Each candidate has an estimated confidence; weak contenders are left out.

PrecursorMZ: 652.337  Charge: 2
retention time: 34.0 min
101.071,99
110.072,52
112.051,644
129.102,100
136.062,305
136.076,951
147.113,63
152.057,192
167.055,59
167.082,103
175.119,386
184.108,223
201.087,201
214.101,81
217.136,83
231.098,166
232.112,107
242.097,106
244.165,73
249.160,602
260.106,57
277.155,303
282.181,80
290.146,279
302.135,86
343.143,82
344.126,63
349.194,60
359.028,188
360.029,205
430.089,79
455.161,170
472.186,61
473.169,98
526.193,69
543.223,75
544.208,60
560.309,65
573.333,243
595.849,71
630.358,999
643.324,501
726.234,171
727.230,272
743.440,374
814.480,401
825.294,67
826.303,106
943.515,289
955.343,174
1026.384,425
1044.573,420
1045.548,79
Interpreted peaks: 101.071 [a1], 175.119 [y1], 232.112 [a2], 242.097 [b2-H2O], 260.106 [b2], 302.135 [int TEA], 343.143 [b3-H2O], 344.126 [b3-NH3], 472.186 [b4-H2O], 473.169 [b4-NH3], 543.223 [b5-H2O], 544.208 [b5-NH3], 573.333 [y5], 630.358 [y6], 643.324 [p-H2O^2], 743.440 [y7], 814.480 [y8], 943.515 [y9], 1044.573 [y10]
Putative peptide: QMTEAIGPSTIR
Certainty: 0.99
Modifications: none; Share of listed intensity explained: 40%; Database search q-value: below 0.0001; Order not fixed by the main ion series: Q1-M2, P8-I11

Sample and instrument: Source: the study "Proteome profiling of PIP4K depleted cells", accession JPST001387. The sample was sourced from Homo sapiens. The sample: strain: U2OS; material: cells. The proteins had been digested by trypsin. Source instrument: Q Exactive.